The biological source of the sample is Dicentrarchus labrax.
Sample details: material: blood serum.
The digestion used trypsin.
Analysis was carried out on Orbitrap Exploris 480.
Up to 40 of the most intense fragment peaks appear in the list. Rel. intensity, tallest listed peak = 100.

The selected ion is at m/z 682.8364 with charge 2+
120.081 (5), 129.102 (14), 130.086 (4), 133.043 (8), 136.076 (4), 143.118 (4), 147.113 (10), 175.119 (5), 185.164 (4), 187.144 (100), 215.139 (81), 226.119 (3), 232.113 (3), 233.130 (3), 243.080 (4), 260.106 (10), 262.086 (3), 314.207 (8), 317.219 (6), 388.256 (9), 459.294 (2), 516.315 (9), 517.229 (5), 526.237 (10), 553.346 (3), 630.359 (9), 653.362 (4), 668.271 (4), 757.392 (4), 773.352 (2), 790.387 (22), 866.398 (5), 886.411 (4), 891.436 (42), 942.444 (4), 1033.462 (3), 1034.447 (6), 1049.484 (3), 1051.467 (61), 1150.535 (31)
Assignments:
147.113: y1
317.219: y3
388.256: y4
459.294: y5
516.315: y6
630.359: y7
790.387: y8
891.436: y9
1051.467: y10
526.237: y10²⁺
1150.535: y11
215.139: b2
314.207: b3
129.102: y1-H2O
130.086: y1-NH3
1033.462: y10-H2O
1034.447: y10-NH3
517.229: y10-H2O²⁺
187.144: a2
232.113: int. VC[+57.0215]-CO
260.106: int. VC[+57.0215]
262.086: int. C[+57.0215]T
133.043: immonium C(cam)
First choice: TLVC[+57.0215]TC[+57.0215]NGAAGIK [99%]
Modifications: carbamidomethylation on C4 and carbamidomethylation on C6
Chemical formula: C55H97N17O19S2
Mass error: -0.4 ppm
Bond coverage: 10 of 12
Order not shown by the fragments: T1-L2, G11-I12